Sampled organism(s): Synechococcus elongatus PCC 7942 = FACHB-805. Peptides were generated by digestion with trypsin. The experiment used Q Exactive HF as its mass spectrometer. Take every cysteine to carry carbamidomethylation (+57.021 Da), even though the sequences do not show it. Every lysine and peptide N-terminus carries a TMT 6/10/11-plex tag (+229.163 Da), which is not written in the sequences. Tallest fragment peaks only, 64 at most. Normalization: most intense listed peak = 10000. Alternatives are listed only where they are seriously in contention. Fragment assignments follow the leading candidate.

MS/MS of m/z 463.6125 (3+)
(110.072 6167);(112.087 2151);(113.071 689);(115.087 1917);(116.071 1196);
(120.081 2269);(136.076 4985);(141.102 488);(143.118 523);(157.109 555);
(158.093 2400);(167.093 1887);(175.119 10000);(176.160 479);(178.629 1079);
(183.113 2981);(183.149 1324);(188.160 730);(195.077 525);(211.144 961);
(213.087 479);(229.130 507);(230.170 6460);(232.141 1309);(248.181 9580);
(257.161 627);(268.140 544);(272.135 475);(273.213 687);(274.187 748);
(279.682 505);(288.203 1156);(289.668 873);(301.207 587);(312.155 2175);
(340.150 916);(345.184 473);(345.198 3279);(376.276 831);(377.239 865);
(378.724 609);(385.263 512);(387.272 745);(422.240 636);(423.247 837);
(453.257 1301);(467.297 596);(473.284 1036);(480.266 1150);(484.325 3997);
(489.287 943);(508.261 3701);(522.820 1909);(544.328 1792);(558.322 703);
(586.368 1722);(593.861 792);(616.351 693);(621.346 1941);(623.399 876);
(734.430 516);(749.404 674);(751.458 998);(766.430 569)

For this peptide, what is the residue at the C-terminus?
That is arginine (R).

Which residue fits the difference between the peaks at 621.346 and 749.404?
Difference 128.058, in line with glutamine (Q) (residue mass 128.059).

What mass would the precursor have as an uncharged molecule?
1387.816 Da; that is (m/z − 1.00728) times 3.

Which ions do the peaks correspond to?
112.087 (immonium R-NH3); 136.076 (immonium Y); 157.109 (y1-H2O); 158.093 (y1-NH3); 175.119 (y1); 230.170 (tag ion); 257.161 (y2-NH3); 274.187 (y2); 345.198 (b1); 387.272 (y3); 453.257 (b5²⁺); 467.297 (y4-NH3); 480.266 (a2); 484.325 (y4); 508.261 (b2); 522.820 (y8²⁺); 558.322 (b7²⁺); 621.346 (b3); 623.399 (y5-NH3); 749.404 (b4); 751.458 (y6-NH3)

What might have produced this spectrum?
DYLQRPIVR
ID confidence: 99%

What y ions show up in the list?
y1, y2, y3, y4 and y8.

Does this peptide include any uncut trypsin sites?
Zero missed sites.

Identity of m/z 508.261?
m/z 508.261 is identified as b2, representing the first 2 residues (DY), charge 1+.

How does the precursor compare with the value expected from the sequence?
Calculation gives m/z 463.6119, hence an error of +1.3 ppm.